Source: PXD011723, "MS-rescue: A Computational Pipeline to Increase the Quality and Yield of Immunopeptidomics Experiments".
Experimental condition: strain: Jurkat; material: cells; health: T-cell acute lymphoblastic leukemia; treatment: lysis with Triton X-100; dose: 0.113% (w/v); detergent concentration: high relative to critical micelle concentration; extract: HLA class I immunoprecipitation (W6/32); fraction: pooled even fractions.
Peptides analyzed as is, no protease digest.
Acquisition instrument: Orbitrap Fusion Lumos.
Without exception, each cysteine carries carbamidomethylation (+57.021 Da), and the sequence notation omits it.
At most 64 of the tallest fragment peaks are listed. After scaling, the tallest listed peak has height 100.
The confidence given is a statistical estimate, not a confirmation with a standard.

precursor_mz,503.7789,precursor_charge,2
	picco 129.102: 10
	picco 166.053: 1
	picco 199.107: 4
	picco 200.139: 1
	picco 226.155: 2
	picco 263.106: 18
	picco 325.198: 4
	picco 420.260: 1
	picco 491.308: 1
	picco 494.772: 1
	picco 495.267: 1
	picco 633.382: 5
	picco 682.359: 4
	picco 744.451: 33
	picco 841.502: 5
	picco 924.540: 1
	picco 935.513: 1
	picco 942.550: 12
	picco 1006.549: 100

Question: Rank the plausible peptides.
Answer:
#1 APRPPPKPM(+15.99)	0.99

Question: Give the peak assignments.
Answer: 166.053 y1; 199.107 y2-CH4SO; 263.106 y2; 325.198 b3; 420.260 internal PPPK; 494.772 prec-H2O^2; 495.267 prec-NH3^2; 682.359 y6; 744.451 b7; 841.502 b8; 935.513 y8; 1006.549 prec

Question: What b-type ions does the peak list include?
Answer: b3, b7 and b8.

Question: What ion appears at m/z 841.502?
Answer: That's b8 at m/z 841.502, in other words the first 8 residues (APRPPPKP), charge 1+.